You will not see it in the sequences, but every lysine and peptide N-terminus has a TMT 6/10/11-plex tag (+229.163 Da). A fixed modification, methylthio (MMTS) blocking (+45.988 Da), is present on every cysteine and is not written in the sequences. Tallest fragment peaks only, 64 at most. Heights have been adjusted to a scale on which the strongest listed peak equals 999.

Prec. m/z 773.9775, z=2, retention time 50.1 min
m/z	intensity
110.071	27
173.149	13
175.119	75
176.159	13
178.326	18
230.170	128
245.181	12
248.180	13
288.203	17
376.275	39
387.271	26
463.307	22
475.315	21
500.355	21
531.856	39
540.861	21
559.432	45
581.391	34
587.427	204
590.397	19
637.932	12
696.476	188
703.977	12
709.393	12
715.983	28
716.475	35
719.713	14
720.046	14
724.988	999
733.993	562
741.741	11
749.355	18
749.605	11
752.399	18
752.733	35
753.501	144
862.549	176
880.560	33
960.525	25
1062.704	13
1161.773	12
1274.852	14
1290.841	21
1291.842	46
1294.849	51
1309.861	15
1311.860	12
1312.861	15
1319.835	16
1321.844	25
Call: KPS(ph)PVLVLR (high, 99%)
Modifications: phosphorylation on S3; Formula: C63[13C]8H126N15[15N]2O18P; Bond coverage: 6 of 8; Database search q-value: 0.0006; Source protein: Titin (Ttn, A2ASS6); Species: Mus musculus; Measured neutral mass: 1545.940 Da; Order not fixed by the main ion series: P2-S3, P4-V5
Interpreted peaks:
parent-H3PO4++	724.988
b1	587.427
y6	696.476
y8-H3PO4	862.549
b3-H3PO4	753.501
intact tag	230.170
y1	175.119
a1	559.432
b6-H3PO4++	531.856
b7-H3PO4++	581.391
y3	387.271
y8	960.525
b5-H3PO4++	475.315
y4	500.355
y2	288.203
b8-H3PO4	1274.852
b6-H3PO4	1062.704
b8-H3PO4++	637.932
b7-H3PO4	1161.773

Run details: The specimen is from Mus musculus. Experimental condition: strain: C57BL/6J; material: quadriceps muscle; extract: TiO2 phosphopeptide enrichment (acetyl-lysine flow-through); sex: female; mixed groups: young, aged, aged + Corylin, pooled reference. The proteins underwent trypsin digestion. Instrument | Orbitrap Fusion Lumos.